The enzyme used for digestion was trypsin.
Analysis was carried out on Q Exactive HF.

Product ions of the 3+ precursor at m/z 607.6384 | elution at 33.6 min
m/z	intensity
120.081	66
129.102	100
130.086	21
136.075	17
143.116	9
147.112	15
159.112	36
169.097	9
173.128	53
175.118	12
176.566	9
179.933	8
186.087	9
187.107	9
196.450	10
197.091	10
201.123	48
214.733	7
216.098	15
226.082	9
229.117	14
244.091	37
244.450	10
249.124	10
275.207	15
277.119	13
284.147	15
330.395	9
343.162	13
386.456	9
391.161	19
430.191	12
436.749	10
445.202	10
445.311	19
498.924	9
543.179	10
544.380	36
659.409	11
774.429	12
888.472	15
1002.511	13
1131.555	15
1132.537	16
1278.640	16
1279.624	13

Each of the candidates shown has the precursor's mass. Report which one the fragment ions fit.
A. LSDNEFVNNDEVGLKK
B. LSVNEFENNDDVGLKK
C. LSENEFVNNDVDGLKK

Pick B, LSVNEFENNDDVGLKK.

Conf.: firm
Assignments: F immonium (120.081), y1-H2O (129.102), y1-NH3 (130.086), y1 (147.112), internal SV-CO (159.112), internal SV-H2O (169.097), a2 (173.128), internal SV (187.107), b2 (201.123), internal NE-CO (216.098), internal NE-H2O (226.082), internal NE (244.091), internal EF-CO (249.124), y2 (275.207), internal EF (277.119), internal VNE (343.162), internal NEF (391.161), internal SVNE (430.191), y4 (445.311), y5 (544.380), y6 (659.409), y7 (774.429), y8 (888.472), y9 (1002.511), y10 (1131.555), y11 (1278.640)